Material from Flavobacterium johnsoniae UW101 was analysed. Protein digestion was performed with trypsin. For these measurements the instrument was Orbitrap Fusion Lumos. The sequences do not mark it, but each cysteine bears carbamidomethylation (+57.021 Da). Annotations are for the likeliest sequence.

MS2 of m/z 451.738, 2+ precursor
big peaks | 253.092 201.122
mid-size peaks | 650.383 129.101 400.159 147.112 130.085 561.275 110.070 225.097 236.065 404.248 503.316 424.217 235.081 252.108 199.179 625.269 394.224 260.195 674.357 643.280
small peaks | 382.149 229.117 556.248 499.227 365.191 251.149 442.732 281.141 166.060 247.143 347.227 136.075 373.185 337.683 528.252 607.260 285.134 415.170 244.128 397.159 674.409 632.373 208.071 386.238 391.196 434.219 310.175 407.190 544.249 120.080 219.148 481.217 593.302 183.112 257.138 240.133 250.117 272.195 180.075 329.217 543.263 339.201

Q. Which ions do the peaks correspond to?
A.
  147.112 y1
  260.195 y2
  347.227 y3
  404.248 y4
  503.316 y5
  650.383 y6
  394.224 y7++
  253.092 b2
  400.159 b3
  499.227 b4
  250.117 b4++
  556.248 b5
  643.280 b6
  129.101 y1-H2O
  130.085 y1-NH3
  329.217 y3-H2O
  386.238 y4-H2O
  632.373 y6-H2O
  235.081 b2-H2O
  382.149 b3-H2O
  481.217 b4-H2O
  625.269 b6-H2O
  225.097 a2
  528.252 a5
  442.732 p-H2O++
  183.112 internal SL-H2O
  201.122 internal SL
  219.148 internal FV-CO
  244.128 internal VGS
  247.143 internal FV
  257.138 internal HF-CO
  285.134 internal HF
  391.196 internal FVGS
  110.070 H immonium
  120.080 F immonium

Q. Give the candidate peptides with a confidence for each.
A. DHFVGSLK
Assignment confidence: 99%

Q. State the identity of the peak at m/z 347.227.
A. m/z 347.227 is due to y3, that is, the last 3 residues (SLK), charge 1+.